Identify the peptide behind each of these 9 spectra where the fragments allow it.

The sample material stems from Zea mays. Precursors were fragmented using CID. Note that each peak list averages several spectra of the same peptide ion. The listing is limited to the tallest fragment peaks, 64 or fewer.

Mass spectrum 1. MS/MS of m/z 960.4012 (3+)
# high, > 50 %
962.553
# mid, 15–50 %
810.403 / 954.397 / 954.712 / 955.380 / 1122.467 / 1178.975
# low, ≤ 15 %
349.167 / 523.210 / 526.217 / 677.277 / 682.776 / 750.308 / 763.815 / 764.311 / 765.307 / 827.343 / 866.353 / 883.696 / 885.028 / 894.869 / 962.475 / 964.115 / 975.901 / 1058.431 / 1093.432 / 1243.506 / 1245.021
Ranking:
- SGSYQNQTSWSHYPYYSSEMFSDK: good, 90%
Mods: none
Theoretical neutral mass: 2878.1817 Da
Peak assignments: 349.17: y3, 523.21: b5, 677.28: y11 2+, 750.31: y12-NH3 2+, 763.82: b13 2+, 765.31: b7, 827.34: y13 2+, 866.35: b8, 954.40: parent-H2O 3+, 954.71: parent-NH3 3+, 955.38: y15-NH3 2+, 1093.43: y9, 1178.98: y19 2+

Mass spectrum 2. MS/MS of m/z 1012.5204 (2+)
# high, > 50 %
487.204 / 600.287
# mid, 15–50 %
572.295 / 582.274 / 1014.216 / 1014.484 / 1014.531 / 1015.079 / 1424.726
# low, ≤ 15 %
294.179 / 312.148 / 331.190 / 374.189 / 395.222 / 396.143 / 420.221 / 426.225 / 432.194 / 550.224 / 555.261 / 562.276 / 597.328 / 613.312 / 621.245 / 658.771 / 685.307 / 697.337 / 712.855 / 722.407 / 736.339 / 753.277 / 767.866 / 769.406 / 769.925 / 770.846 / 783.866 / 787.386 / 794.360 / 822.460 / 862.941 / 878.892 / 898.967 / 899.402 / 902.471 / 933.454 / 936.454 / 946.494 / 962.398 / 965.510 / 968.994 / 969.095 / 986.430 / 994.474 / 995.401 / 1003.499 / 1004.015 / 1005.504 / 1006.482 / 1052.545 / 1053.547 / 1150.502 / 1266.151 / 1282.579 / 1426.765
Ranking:
- TEQQIPFQSGSVDIVTFK: good, 90%
Mods: none
Theoretical neutral mass: 2023.0262 Da
Peak assignments: 294.18: y2, 395.22: y3, 487.20: b4, 572.30: a5, 582.27: b5-H2O, 600.29: b5, 697.34: b6, 712.86: y13 2+, 722.41: y6, 769.41: y14 2+, 965.51: y9, 1003.50: parent-H2O 2+, 1004.02: parent-NH3 2+, 1052.55: y10, 1053.55: y10 isotope, 1424.73: y13

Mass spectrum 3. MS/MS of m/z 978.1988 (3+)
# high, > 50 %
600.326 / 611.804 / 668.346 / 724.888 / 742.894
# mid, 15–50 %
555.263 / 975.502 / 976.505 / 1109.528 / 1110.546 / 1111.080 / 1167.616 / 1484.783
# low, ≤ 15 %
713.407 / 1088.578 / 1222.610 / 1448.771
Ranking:
- RADLGYNYGVILIPEGLIDFIPEVQK: good, 90%
Mods: none
Theoretical neutral mass: 2931.5746 Da
Peak assignments: 555.26: b10 2+, 600.33: y5, 611.80: b11 2+, 668.35: b12 2+, 713.41: y6, 724.89: b13 2+, 742.89: y13 2+, 975.50: y8, 976.51: y8 isotope, 1088.58: y9, 1109.53: b10, 1110.55: b10 isotope, 1222.61: b11, 1448.77: b13, 1484.78: y13

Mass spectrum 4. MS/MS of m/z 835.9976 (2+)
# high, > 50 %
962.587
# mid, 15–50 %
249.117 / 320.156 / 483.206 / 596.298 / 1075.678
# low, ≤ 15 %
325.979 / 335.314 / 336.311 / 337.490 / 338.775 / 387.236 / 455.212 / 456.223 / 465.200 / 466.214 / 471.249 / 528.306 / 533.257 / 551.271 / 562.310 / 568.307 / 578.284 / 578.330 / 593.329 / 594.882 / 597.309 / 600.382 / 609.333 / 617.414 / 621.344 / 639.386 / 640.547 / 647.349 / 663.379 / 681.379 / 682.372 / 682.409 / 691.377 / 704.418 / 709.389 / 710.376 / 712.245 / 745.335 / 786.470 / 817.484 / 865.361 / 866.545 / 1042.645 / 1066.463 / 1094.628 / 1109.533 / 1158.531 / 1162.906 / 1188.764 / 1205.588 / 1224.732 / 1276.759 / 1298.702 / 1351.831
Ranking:
- TFAYLLPLLHELLK: firm, 99%
Mods: none
Theoretical neutral mass: 1669.9807 Da
Peak assignments: 249.12: b2, 320.16: b3, 465.20: b4-H2O, 483.21: b4, 568.31: a5, 578.28: b5-H2O, 594.88: y10 2+, 596.30: b5, 597.31: b5 isotope, 621.34: y5-H2O, 639.39: y5, 691.38: b6-H2O, 709.39: b6, 962.59: y8, 1075.68: y9, 1188.76: y10, 1298.70: b11, 1351.83: y11

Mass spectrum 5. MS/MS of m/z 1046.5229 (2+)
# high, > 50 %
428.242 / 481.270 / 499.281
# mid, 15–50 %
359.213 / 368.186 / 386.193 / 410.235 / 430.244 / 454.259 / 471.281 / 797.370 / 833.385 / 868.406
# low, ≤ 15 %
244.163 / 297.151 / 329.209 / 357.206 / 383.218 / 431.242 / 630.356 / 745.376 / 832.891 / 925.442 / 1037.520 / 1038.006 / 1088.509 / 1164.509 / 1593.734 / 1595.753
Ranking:
- TAALAAPFNFDEVDSLWPK: good, 90%
Mods: none
Theoretical neutral mass: 2091.0313 Da
Peak assignments: 244.16: y2, 329.21: a4, 357.21: b4, 410.24: b5-H2O, 428.24: b5, 430.24: y3, 431.24: y3 isotope, 471.28: a6, 481.27: b6-H2O, 499.28: b6, 630.36: y5, 745.38: y6, 797.37: y13 2+, 832.89: y14 2+, 833.39: y14 2+ isotope, 868.41: y15 2+, 1037.52: parent-H2O 2+, 1038.01: parent-NH3 2+, 1088.51: y9, 1593.73: y13

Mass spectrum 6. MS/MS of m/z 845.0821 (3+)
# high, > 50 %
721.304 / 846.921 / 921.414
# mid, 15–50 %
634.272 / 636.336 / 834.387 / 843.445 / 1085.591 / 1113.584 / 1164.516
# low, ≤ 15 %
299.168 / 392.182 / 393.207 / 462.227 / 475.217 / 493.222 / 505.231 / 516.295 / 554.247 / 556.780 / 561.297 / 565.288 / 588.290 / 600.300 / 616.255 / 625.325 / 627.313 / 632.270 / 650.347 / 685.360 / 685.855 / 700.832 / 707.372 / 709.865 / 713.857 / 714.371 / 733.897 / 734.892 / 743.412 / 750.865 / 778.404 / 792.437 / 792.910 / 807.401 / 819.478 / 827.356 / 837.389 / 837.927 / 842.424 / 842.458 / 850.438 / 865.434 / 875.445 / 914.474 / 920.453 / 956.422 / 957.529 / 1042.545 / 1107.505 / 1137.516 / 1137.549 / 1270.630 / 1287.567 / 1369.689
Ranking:
- TSAGLPLHSTYAAVGWSLSEDQSR: good, 90%
Mods: none
Theoretical neutral mass: 2532.2245 Da
Peak assignments: 299.17: internal AAVG, 505.23: y4, 554.25: y9 2+, 600.30: b12 2+, 634.27: y5, 713.86: b15 2+, 714.37: b15 2+ isotope, 721.30: y6, 834.39: y7, 921.41: y8, 1107.51: y9, 1137.55: y21 2+, 1164.52: y10, 1270.63: b13, 1369.69: b14

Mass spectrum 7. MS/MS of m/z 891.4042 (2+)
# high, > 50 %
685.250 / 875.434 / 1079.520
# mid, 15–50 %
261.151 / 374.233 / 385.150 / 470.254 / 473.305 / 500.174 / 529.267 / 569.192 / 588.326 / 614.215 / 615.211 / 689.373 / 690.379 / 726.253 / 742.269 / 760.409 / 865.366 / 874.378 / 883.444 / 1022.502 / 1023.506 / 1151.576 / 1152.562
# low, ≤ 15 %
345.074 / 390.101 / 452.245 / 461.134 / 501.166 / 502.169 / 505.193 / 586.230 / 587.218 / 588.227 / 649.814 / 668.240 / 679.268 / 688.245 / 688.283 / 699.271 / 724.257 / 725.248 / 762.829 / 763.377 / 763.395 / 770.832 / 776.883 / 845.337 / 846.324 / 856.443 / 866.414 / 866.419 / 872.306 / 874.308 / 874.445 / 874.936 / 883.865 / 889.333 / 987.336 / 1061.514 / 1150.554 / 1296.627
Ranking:
- Q[+0.9840]LC[+57.0215]DNAGFDATDVLNK: fair, 70%
- QLC[+57.0215]DN[+0.9840]AGFDATDVLNK: speculative, 25%
Peak assignments (best match): 261.15: y2, 374.23: y3, 385.15: b3-H2O, 390.10: internal C[+57.0215]DN, 461.13: internal C[+57.0215]DNA, 473.31: y4, 500.17: b4-H2O, 588.33: y5, 614.22: b5-H2O, 685.25: b6-H2O, 689.37: y6, 742.27: b7-H2O, 760.41: y7, 875.43: y8, 889.33: b8-H2O, 1022.50: y9, 1061.51: y10-H2O, 1079.52: y10, 1150.55: y11

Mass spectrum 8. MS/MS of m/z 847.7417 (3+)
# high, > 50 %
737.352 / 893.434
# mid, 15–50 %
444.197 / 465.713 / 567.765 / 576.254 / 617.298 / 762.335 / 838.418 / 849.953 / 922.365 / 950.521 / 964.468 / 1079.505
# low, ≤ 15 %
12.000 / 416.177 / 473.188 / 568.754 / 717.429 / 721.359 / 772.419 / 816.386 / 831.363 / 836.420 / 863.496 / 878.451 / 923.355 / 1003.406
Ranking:
- QSMSTVQC[+57.0215]VLVASADAGVSTQM[+15.9949]VR: good, 90%
Mods: carbamidomethylation on C8 and oxidation on M22
Theoretical neutral mass: 2540.2033 Da
Peak assignments: 737.35: y6, 762.34: b7, 772.42: y7-CH4SO, 836.42: y7, 893.43: y8, 922.37: b8, 923.36: b8 isotope, 964.47: y9, 1079.51: y10

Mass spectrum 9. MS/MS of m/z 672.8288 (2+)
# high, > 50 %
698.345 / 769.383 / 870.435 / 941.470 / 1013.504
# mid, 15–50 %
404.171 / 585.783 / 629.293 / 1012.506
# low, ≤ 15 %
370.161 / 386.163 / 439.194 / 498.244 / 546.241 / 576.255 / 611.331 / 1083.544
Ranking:
- SSSAAATASAVHER: firm, 99%
Mods: none
Theoretical neutral mass: 1343.6430 Da
Peak assignments: 386.16: b5-H2O, 404.17: b5, 498.24: y10-NH3 2+, 576.26: b7, 585.78: b13 2+, 611.33: y5, 629.29: y13 2+, 698.35: y6, 769.38: y7, 870.44: y8, 941.47: y9, 1012.51: y10, 1083.54: y11